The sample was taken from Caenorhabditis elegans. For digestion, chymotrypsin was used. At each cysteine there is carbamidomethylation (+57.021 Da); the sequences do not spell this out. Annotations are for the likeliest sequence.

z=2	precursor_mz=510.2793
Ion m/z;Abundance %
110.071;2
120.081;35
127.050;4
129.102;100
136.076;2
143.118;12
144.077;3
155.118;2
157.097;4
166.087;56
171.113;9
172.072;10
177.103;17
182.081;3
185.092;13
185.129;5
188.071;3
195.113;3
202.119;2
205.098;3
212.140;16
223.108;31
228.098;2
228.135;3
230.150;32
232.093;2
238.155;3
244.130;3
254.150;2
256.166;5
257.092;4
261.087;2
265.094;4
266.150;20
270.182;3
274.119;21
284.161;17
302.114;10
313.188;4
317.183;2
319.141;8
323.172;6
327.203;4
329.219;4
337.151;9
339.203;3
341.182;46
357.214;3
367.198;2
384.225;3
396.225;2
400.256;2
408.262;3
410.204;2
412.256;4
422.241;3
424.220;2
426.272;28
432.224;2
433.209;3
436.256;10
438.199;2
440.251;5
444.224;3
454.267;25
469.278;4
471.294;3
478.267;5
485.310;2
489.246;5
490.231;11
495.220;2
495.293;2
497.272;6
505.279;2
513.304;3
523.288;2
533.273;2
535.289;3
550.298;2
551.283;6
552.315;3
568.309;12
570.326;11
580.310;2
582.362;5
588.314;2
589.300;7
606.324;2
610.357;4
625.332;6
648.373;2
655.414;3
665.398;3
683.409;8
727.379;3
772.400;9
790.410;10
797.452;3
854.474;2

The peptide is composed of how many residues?
The peptide is 10 residues long.

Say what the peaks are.
m/z 166.087: y(1)
m/z 223.108: y(2)
m/z 337.151: y(3)
m/z 606.324: y(6)
m/z 790.410: y(8)
m/z 230.150: b(2)
m/z 327.203: b(3)
m/z 513.304: b(5)
m/z 570.326: b(6)
m/z 683.409: b(7)
m/z 797.452: b(8)
m/z 854.474: b(9)
m/z 205.098: y(2)-H2O
m/z 319.141: y(3)-H2O
m/z 432.224: y(4)-H2O
m/z 433.209: y(4)-NH3
m/z 490.231: y(5)-NH3
m/z 589.300: y(6)-NH3
m/z 772.400: y(8)-H2O
m/z 212.140: b(2)-H2O
m/z 396.225: b(4)-H2O
m/z 495.293: b(5)-H2O
m/z 552.315: b(6)-H2O
m/z 665.398: b(7)-H2O
m/z 485.310: a(5)
m/z 655.414: a(7)
m/z 244.130: internal SVG
m/z 266.150: internal PSV-H2O
m/z 270.182: internal VGI
m/z 284.161: internal PSV
m/z 313.188: internal KPS
m/z 341.182: internal PSVG
m/z 357.214: internal SVGI
m/z 384.225: internal VGIN
m/z 412.256: internal KPSV
m/z 454.267: internal PSVGI
m/z 568.309: internal PSVGIN
m/z 120.081: imm F

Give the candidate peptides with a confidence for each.
- TKPSVGINGF [high]

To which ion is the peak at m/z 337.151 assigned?
Peak m/z 337.151 -> y(3): the last 3 residues (NGF), charge 1+.

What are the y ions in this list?
y1, y2, y3, y6 and y8.